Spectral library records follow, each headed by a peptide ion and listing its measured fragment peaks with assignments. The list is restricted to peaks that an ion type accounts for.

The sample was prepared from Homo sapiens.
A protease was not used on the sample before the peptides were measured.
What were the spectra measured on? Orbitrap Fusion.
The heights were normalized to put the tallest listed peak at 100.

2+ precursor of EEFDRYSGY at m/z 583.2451
102.05	9	a_1+
120.08	30	imm. F
136.08	43	imm. Y
182.08	38	y_1+
231.10	22	a_2+
239.10	22	y_2+
241.08	12	b_2-H2O+
259.09	7	b_2+
263.10	3	internal-FD
326.13	2	y_3+
388.15	1	b_3-H2O+
407.20	2	internal-RYS
419.20	6	internal-FDR
464.23	1	internal-RYSG
522.23	1	internal-DRYS
627.29	1	y_5-H2O+
628.27	3	y_5-NH3+
645.30	27	y_5+
659.28	33	b_5-H2O+
677.29	6	b_5+
742.32	1	y_6-H2O+
743.30	3	y_6-NH3+
760.33	40	y_6+
822.34	9	b_6-H2O+
889.39	5	y_7-H2O+
899.39	9	a_7+
907.40	100	y_7+
909.38	18	b_7-H2O+
927.39	5	b_7+
956.41	4	a_8+
966.40	38	b_8-H2O+
984.41	9	b_8+
1036.44	8	y_8+
Confidence: 0.99

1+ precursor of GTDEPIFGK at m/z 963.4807
147.11	14	y_1+
183.15	38	internal-PI-CO
186.12	4	y_2-H2O+
204.13	23	y_2+
211.14	32	internal-PI
245.08	18	internal-DE
274.10	9	b_3+
333.19	6	y_3-H2O+
342.13	14	internal-DEP
351.20	100	y_3+
358.21	18	internal-PIF
375.15	7	a_4+
385.14	14	b_4-H2O+
403.15	10	b_4+
415.23	3	internal-PIFG
464.29	5	y_4+
500.20	24	b_5+
561.34	85	y_5+
595.28	3	b_6-H2O+
613.28	7	b_6+
672.37	19	y_6-H2O+
690.38	4	y_6+
Confidence: 0.99

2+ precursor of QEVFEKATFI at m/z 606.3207
101.07	7	a_1+
120.08	100	imm. F
132.10	20	y_1+
219.15	9	internal-VF-CO
221.13	23	internal-TF-CO
230.11	29	a_2+
240.10	37	b_2-H2O+
240.13	16	internal-EK-H2O
241.08	19	b_2-NH3+
247.14	9	internal-VF
249.12	17	internal-TF
258.11	25	b_2+
258.15	7	internal-EK
277.12	20	internal-FE
279.17	36	y_2+
301.19	3	internal-KAT
329.18	6	a_3+
339.17	20	b_3-H2O+
340.15	19	b_3-NH3+
357.18	12	b_3+
376.19	6	internal-EVF
380.22	3	y_3+
387.20	3	internal-FEK-H2O
405.21	12	internal-FEK
407.71	8	b_7-H2O++
448.26	9	internal-KATF
476.25	18	internal-FEKA
486.23	16	b_4-H2O+
487.22	17	b_4-NH3+
561.34	4	y_5-H2O+
579.35	22	y_5+
597.32	18	prec-H2O++
615.28	34	b_5-H2O+
616.26	4	b_5-NH3+
633.29	3	b_5+
690.38	4	y_6-H2O+
708.40	16	y_6+
743.37	19	b_6-H2O+
814.41	6	b_7-H2O+
815.40	22	b_7-NH3+
832.42	4	b_7+
855.46	26	y_7+
915.46	43	b_8-H2O+
916.44	13	b_8-NH3+
936.52	3	y_8-H2O+
954.53	8	y_8+
1080.54	11	b_9+
Confidence: 0.99

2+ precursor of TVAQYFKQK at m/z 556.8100
101.07	22	imm. Q
120.08	15	imm. F
129.10	74	y_1-H2O+
130.09	6	y_1-NH3+
136.08	28	imm. Y
147.11	10	y_1+
173.13	100	a_2+
201.12	43	b_2+
244.17	7	a_3+
257.16	6	y_2-H2O+
258.14	10	y_2-NH3+
272.16	7	b_3+
363.17	20	internal-AQY
403.27	20	y_3+
456.75	14	y_7++
550.34	14	y_4+
713.40	28	y_5+
824.43	16	y_6-NH3+
912.49	81	y_7+
Confidence: 0.99

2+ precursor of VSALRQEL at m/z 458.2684
102.06	1	imm. E
132.10	4	y_1+
159.08	2	internal-SA
159.11	12	a_2+
169.10	6	b_2-H2O+
187.11	5	b_2+
240.14	3	b_3-H2O+
243.13	2	y_2-H2O+
258.11	1	internal-QE
258.15	1	b_3+
341.23	3	internal-ALR
371.19	3	y_3-H2O+
428.26	6	internal-SALR
527.30	2	y_4-H2O+
527.33	2	b_5+
528.28	7	y_4-NH3+
545.31	13	y_4+
641.36	2	y_5-NH3+
658.39	19	y_5+
712.40	2	y_6-NH3+
729.43	55	y_6+
756.44	4	a_7+
784.43	3	b_7+
798.45	7	y_7-H2O+
799.43	6	y_7-NH3+
816.46	100	y_7+
Confidence: 0.98